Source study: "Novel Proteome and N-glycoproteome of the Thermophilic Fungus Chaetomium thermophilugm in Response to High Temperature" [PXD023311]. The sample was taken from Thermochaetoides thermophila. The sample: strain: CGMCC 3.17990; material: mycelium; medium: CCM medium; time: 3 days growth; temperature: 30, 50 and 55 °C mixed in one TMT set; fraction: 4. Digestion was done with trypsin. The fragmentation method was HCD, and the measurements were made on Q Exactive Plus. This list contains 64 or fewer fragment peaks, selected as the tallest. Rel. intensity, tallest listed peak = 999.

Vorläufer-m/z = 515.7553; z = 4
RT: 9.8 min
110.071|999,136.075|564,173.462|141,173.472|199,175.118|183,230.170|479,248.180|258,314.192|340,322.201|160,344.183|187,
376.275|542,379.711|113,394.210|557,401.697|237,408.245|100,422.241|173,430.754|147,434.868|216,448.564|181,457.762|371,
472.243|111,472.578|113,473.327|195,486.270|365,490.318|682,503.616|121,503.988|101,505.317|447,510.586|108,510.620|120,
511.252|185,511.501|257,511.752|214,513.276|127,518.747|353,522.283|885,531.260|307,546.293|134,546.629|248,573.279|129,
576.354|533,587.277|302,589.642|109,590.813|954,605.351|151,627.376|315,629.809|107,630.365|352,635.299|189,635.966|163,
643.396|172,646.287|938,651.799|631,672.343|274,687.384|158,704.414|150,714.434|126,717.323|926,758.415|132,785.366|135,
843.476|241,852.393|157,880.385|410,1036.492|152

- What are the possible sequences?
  {"[TMT6plex]-RDADDAYHEMHNK[TMT6plex]": 0.99}

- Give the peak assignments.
  110.071: H immonium; 136.075: Y immonium; 230.170: whole tag; 314.192: y3(2+); 344.183: b4(2+); 376.275: y1; 379.711: y4(2+); 401.697: b5(2+); 434.868: b9(3+); 490.318: y2; 511.252: precursor-H2O(4+); 511.501: precursor-NH3(4+); 511.752: precursor-NH3(4+) M+1; 518.747: b7(2+); 587.277: b8(2+); 627.376: y3; 629.809: y8(2+); 651.799: b9(2+); 717.323: b10(2+); 758.415: y4; 785.366: b5-NH3; 1036.492: b7